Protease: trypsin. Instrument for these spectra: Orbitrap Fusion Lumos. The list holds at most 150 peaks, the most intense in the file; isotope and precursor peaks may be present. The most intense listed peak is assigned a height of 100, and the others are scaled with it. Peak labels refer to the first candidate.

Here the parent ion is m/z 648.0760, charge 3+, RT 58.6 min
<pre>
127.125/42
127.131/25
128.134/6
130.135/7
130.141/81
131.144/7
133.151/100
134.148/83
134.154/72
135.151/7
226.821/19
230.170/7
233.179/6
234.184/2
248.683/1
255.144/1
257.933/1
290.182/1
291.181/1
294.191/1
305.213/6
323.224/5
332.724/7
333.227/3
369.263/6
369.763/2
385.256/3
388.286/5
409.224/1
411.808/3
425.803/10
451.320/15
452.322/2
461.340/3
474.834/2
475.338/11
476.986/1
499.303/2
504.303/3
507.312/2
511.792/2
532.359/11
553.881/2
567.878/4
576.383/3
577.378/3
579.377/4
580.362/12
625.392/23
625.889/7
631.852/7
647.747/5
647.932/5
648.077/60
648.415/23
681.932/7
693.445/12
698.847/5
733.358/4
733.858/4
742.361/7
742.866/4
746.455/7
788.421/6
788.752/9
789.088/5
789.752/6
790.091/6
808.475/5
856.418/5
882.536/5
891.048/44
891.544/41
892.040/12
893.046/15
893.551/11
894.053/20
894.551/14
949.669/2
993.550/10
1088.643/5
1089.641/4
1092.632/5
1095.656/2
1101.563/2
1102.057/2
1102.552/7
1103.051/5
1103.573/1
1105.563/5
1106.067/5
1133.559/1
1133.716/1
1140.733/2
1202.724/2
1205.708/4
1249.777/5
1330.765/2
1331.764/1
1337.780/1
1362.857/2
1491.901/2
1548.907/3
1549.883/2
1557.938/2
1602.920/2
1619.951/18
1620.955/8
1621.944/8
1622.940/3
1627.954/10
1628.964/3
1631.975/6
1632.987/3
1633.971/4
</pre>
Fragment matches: reporter ion 127.13, reporter ion 127.13, reporter ion 128.13, reporter ion 130.14, reporter ion 130.14, reporter ion 131.14, reporter ion 133.15, reporter ion 134.15, reporter ion 134.15, reporter ion 135.15, tag ion 305.21, b1²⁺ 369.26, b1²⁺ iso1 369.76, b2²⁺ 425.80, y1 451.32, y1 iso1 452.32, b3²⁺ 475.34, b4²⁺ 532.36, b5²⁺ 567.88, y2 580.36, b6²⁺ 625.39, b6²⁺ iso1 625.89, precursor³⁺ 648.08, precursor³⁺ iso1 648.42, b7²⁺ 681.93, y3 693.45, b8²⁺ 746.46, y4 808.48, b3 949.67, y6 993.55, y8 1205.71, b6 1249.78, b7 1362.86, b8 1491.90
First choice: (tmtpro)-K(tmtpro)LVNADIEK(tmtpro) - 65%; (tmtpro)-K(tmtpro)LVNADLEK(tmtpro) - 35%
Neutral mass: 1941.206 Da